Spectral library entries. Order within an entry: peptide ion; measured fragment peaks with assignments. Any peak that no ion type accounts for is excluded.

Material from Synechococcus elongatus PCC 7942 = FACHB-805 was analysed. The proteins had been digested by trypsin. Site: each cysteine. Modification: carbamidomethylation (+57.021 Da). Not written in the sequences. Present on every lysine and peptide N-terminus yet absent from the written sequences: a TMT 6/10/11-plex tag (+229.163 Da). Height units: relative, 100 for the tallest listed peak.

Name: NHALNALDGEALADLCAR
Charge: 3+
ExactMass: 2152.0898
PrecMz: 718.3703
mz_values: [110.072, 112.087, 157.108, 158.092, 175.119, 230.170, 241.140, 276.658, 299.171, 333.200, 344.213, 390.222, 425.740, 445.231, 481.272, 519.271, 539.796, 552.310, 568.306, 634.297, 665.394, 705.335, 779.437, 818.418, 850.474, 889.456, 1075.521, 1190.547]
intensity_values: [11, 9, 4, 32, 100, 14, 20, 29, 5, 15, 7, 53, 38, 9, 20, 25, 6, 18, 5, 8, 7, 16, 8, 12, 5, 16, 14, 14]
ann: ["immonium H", "immonium R-NH3", "y1-H2O", "y1-NH3", "y1", "tag ion", "b2²⁺", "b3²⁺", "internal-ALN", "b4²⁺", "b1", "b5²⁺", "b6²⁺", "y8²⁺", "b2", "y4", "b8²⁺", "b3", "b9²⁺", "y5", "b4", "y6", "b5", "y7", "b6", "y8", "y10", "y11"]
Certainty: 99%

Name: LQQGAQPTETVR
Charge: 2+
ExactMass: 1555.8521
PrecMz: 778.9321
mz_values: [158.092, 173.128, 175.119, 181.097, 199.108, 201.123, 230.170, 315.260, 343.254, 358.209, 375.235, 429.197, 443.319, 471.314, 571.376, 599.371, 656.393, 685.353, 699.436, 702.377, 727.432, 769.927, 770.421, 827.493, 855.490, 958.495, 1053.595, 1086.556, 1182.636, 1197.589, 1214.611, 1283.677]
intensity_values: [7, 13, 52, 12, 9, 6, 100, 41, 62, 7, 41, 10, 8, 34, 8, 25, 22, 13, 14, 31, 39, 14, 22, 13, 82, 31, 7, 19, 12, 18, 43, 11]
ann: ["y1-NH3", "internal-TV-CO", "y1", "internal-PT-H2O", "internal-PT", "internal-TV", "tag ion", "a1", "b1", "y3-NH3", "y3", "internal-PTET", "a2", "b2", "a3", "b3", "b4", "y6-NH3", "a5", "y6", "b5", "p-H2O²⁺", "p-NH3²⁺", "a6", "b6", "y9", "b8", "y10", "b9", "y11-NH3", "y11", "b10"]
Certainty: 99%

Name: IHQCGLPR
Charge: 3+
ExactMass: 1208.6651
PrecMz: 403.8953
mz_values: [110.072, 133.043, 158.092, 175.119, 230.170, 240.661, 255.145, 272.172, 304.690, 315.259, 343.254, 368.229, 398.221, 442.277, 452.319, 480.313, 602.309, 713.341, 730.365]
intensity_values: [33, 3, 4, 11, 100, 4, 14, 12, 4, 14, 25, 6, 4, 16, 5, 17, 12, 5, 5]
ann: ["immonium H", "immonium C(cam)", "y1-NH3", "y1", "tag ion", "b2²⁺", "y2-NH3", "y2", "b3²⁺", "a1", "b1", "y3-NH3", "p-NH3³⁺", "y4", "a2", "b2", "y5", "y6-NH3", "y6"]
Certainty: 99%

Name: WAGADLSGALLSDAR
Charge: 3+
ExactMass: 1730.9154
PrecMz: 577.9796
mz_values: [112.087, 145.061, 158.093, 175.119, 183.113, 187.071, 201.124, 203.066, 216.098, 229.130, 230.170, 242.150, 244.093, 246.156, 274.104, 329.182, 344.156, 361.182, 388.254, 416.250, 448.215, 487.286, 544.308, 561.299, 587.351, 615.345, 674.383, 730.372, 745.419, 802.442, 843.456, 889.474, 930.488, 969.496, 987.512, 1030.550, 1058.547]
intensity_values: [3, 6, 9, 18, 5, 4, 7, 2, 5, 6, 31, 5, 3, 69, 2, 4, 2, 5, 2, 10, 19, 10, 17, 26, 3, 17, 22, 100, 6, 18, 7, 14, 2, 3, 8, 3, 7]
ann: ["immonium R-NH3", "internal-SG", "y1-NH3", "y1", "internal-LS-H2O", "internal-AD", "internal-LS", "internal-SD", "y4-NH3²⁺", "y2-NH3", "tag ion", "internal-GAL", "internal-GAD", "y2", "internal-SDA", "y6-NH3²⁺", "y3-NH3", "y3", "a1", "b1", "y4", "b2", "b3", "y5", "a4", "b4", "y6", "b5", "y7", "y8", "b6", "y9", "b7", "b8-H2O", "b8", "a9", "b9"]
Certainty: 99%